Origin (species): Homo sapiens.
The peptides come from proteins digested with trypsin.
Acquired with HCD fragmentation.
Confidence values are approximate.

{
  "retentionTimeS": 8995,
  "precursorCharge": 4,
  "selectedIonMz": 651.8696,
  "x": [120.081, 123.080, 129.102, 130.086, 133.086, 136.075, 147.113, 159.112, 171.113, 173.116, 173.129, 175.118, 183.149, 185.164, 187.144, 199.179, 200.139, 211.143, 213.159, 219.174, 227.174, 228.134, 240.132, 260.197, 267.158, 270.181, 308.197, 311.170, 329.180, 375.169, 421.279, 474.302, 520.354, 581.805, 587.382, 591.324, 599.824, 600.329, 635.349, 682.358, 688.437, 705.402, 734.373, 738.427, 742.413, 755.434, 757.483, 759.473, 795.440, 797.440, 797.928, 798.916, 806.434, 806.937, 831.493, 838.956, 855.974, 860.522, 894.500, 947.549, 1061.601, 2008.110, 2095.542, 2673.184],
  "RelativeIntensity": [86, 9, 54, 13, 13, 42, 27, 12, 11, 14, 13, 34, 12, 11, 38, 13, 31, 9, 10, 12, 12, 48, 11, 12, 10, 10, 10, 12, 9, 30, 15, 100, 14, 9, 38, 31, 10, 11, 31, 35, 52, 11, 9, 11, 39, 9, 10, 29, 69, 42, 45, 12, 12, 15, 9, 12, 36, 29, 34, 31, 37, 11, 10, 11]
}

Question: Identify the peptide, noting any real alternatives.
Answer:
  NLM[Oxidation]PPLLVVQTLAHNSTATLSVIR (confidence 99%)

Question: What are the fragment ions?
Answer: 474.302 (y4), 795.440 (b7), 688.437 (y6), 228.134 (b2), 797.928 (y15-NH3²⁺), 797.440 (y15-H2O²⁺), 742.413 (y14²⁺), 587.382 (y5), 1061.601 (y10), 855.974 (y16²⁺), 682.358 (b6), 894.500 (b8), 175.118 (y1), 200.139 (a2), 591.324 (y11-NH3²⁺), 635.349 (y12²⁺), 947.549 (y9), 375.169 (b3), 860.522 (y8), 759.473 (y7), 806.937 (y15²⁺ isotope), 421.279 (int(PPLL)), 199.179 (int(LL-CO)), 311.170 (b3-CH4SO), 227.174 (int(LL)), 183.149 (int(PL-CO)), 806.434 (y15²⁺), 600.329 (y11²⁺ isotope), 185.164 (int(LV-CO)), 308.197 (int(PPL)), 599.824 (y11²⁺), 213.159 (int(LV)), 329.180 (int(VQT)), 211.143 (int(PL))

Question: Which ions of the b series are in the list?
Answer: b2, b3, b6, b7 and b8.

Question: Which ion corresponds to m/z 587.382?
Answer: m/z 587.382, ion y5, the last 5 residues (LSVIR), charge 1+.

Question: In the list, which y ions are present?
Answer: y1, y4, y5, y6, y7, y8, y9, y10, y11, y12, y14, y15 and y16.

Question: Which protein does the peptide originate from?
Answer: Vacuolar protein sorting-associated protein 11 homolog (VPS11, Q9H270), residues 749 to 772.